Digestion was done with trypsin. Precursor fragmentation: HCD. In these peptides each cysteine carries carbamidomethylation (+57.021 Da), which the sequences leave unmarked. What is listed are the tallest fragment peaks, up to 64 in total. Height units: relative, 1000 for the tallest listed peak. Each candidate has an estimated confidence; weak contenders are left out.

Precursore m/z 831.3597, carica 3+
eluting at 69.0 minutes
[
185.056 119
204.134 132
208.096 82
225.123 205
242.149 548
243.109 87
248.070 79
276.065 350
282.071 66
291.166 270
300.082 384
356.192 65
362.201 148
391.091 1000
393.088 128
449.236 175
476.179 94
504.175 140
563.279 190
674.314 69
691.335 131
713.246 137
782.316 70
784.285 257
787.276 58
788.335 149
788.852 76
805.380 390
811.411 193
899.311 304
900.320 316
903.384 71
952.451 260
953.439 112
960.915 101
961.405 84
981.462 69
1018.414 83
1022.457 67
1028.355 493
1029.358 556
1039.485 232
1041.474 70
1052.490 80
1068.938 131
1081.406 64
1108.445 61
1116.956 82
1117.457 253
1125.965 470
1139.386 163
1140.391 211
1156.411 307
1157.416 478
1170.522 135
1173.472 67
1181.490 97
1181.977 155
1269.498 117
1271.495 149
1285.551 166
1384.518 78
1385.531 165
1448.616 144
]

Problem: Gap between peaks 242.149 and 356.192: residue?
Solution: Measured gap 114.043 versus residue mass 114.043: a match to asparagine (N).

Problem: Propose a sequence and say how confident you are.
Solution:
  IQNTDDNDKYDMSFNQNSASGK | 0.99

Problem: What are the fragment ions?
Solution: {"y2": 204.134, "y5^2": 225.123, "b2": 242.149, "y3": 291.166, "b3": 356.192, "y4": 362.201, "y5": 449.236, "y6": 563.279, "y7-NH3": 674.314, "y7": 691.335, "y14^2": 788.852, "y8": 805.380, "y16^2": 903.384, "y9": 952.451, "y17^2": 960.915, "y18^2": 1018.414, "y10-NH3": 1022.457, "y10": 1039.485, "y19^2": 1068.938, "y20-H2O^2": 1116.956, "y20-NH3^2": 1117.457, "y20^2": 1125.965, "y11": 1170.522, "b21^2": 1173.472, "y21-NH3^2": 1181.490, "y12": 1285.551, "y13": 1448.616}